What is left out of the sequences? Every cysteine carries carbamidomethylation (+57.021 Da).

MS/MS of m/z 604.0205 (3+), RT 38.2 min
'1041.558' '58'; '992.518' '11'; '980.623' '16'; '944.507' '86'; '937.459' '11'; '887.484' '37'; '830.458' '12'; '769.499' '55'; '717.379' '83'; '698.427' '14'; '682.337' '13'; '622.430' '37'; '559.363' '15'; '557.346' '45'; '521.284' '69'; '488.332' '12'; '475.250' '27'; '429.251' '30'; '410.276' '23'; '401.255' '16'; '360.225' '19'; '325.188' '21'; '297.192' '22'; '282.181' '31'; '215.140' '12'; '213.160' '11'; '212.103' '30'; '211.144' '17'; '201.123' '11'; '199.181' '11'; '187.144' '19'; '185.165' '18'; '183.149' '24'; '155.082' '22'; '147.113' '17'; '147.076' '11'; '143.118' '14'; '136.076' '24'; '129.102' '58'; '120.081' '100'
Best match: VLKPIAFPGGLLEDNVK
Assignment confidence: high
Modifications: none
Molecular formula: C85H140N20O23
Bond coverage: 10 of 16
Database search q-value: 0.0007
Source protein: Multifunctional protein URA2 (URA2, P07259)
Organism: Saccharomyces cerevisiae
Observed mass: 1809.040 Da
Peptide ends: one end was not made by the enzyme
Fragment assignments:
| m/z | ion |
|---|---|
| 120.081 | Imm-F |
| 129.102 | y1-H2O |
| 147.113 | y1 |
| 155.082 | PG internal |
| 185.165 | a2 |
| 211.144 | b4-NH3++ |
| 212.103 | PGG internal |
| 213.160 | b2 |
| 282.181 | PIA internal |
| 325.188 | PGGL internal |
| 360.225 | y3 |
| 410.276 | KPIA internal |
| 429.251 | PIAF internal |
| 475.250 | y4 |
| 521.284 | y10++ |
| 622.430 | b6 |
| 717.379 | y6 |
| 769.499 | b7 |
| 830.458 | y7 |
| 887.484 | y8 |
| 944.507 | y9 |
| 1041.558 | y10 |

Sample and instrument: Taxon: Saccharomyces cerevisiae. Conditions of this sample: material: affinity-purified protein complexes from cell lysate; medium: YPD rich medium; time: grown to OD600 1.0; extract: anti-FLAG or IgG bead affinity purification, on-bead trypsin digest. Proteins were cut into peptides with trypsin. These are HCD spectra acquired on Q Exactive HF.